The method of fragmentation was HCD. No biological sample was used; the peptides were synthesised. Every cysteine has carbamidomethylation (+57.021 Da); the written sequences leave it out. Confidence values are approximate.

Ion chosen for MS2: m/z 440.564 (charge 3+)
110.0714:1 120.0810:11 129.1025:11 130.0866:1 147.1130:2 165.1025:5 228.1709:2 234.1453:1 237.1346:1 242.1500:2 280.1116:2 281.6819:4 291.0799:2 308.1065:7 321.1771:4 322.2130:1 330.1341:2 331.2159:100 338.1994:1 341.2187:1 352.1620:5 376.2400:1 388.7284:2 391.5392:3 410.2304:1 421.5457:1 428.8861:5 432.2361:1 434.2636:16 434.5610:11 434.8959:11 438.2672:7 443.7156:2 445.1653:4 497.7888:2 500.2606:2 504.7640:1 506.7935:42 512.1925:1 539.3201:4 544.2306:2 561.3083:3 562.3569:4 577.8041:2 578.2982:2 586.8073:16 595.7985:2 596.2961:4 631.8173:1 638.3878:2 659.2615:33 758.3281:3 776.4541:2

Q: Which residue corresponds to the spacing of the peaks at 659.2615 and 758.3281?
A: A residue mass of 99.0684, that of valine (V), matches the observed gap of 99.0666.

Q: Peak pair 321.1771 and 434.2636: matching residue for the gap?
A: A residue mass of 113.0841, that of leucine or isoleucine (L/I), matches the observed gap of 113.0865.

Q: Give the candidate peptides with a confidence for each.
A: FCHVDVKISSK - 0.99

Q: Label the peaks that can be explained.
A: 110.0714 imm. H, 120.0810 imm. F, 129.1025 y(1)-18, 130.0866 y(1)-17, 147.1130 y(1), 228.1709 int(VK), 234.1453 y(2), 237.1346 int(HV), 280.1116 a(2), 281.6819 y(5)(2+), 308.1065 b(2), 321.1771 y(3), 322.2130 y(6)-18(2+), 330.1341 b(5)(2+), 331.2159 y(6)(2+), 338.1994 y(9)(3+), 352.1620 int(HVD), 388.7284 y(7)(2+), 391.5392 y(10)(3+), 434.2636 y(4), 434.5610 p-18(3+), 434.8959 p-18(3+) isotope, 438.2672 y(8)(2+), 443.7156 b(7)(2+), 445.1653 b(3), 497.7888 y(9)-18(2+), 500.2606 b(8)(2+), 506.7935 y(9)(2+), 512.1925 int(CHVD), 544.2306 b(4), 562.3569 y(5), 577.8041 y(10)-18(2+), 578.2982 y(10)-17(2+), 586.8073 y(10)(2+), 659.2615 b(5), 758.3281 b(6), 776.4541 y(7)